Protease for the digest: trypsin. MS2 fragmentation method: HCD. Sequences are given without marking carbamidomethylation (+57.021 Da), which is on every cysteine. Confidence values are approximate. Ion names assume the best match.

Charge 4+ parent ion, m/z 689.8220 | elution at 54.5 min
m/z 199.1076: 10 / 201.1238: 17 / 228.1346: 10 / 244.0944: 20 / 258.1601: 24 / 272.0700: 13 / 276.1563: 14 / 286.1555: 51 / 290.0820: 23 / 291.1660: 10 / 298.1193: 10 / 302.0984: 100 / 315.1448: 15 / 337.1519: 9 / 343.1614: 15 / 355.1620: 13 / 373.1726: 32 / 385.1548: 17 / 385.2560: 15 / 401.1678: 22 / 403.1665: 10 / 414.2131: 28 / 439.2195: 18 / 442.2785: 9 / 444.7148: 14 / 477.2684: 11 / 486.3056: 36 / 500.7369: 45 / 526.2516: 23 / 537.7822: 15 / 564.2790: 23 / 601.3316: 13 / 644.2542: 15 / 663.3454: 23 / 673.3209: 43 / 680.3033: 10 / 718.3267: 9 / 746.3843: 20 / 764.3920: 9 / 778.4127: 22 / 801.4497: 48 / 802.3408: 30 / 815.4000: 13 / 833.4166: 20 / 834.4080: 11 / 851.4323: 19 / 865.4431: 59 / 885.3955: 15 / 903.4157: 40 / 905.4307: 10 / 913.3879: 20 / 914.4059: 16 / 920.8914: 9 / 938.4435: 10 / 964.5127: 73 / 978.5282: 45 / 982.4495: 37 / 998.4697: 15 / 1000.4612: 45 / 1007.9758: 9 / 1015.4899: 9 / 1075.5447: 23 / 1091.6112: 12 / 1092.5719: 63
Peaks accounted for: 276.1563: y2 +EK | 439.2195: y3 +Y | 526.2516: y4 +S | 673.3209: y5 +F | 903.4157: y7 +TE | 1000.4612: y8 +P | 500.7369: y8 2+ | 302.0984: b3 +ADD | 401.1678: b4 +V | 644.2542: b6 +QD | 885.3955: y7-H2O | 982.4495: y8-H2O | 998.4697: y17-H2O 2+ | 373.1726: a4 | 343.1614: internal DVQ | 564.2790: internal PLSHE | 663.3454: internal PLSHEV
Shortlist:
- ADDVQDVPLSHEVTSYPTEFSYEK | highly likely
Mods: none
Molecular formula: C122H178N28O45
Theoretical neutral mass: 2755.2501 Da
Matched intensity: 35%
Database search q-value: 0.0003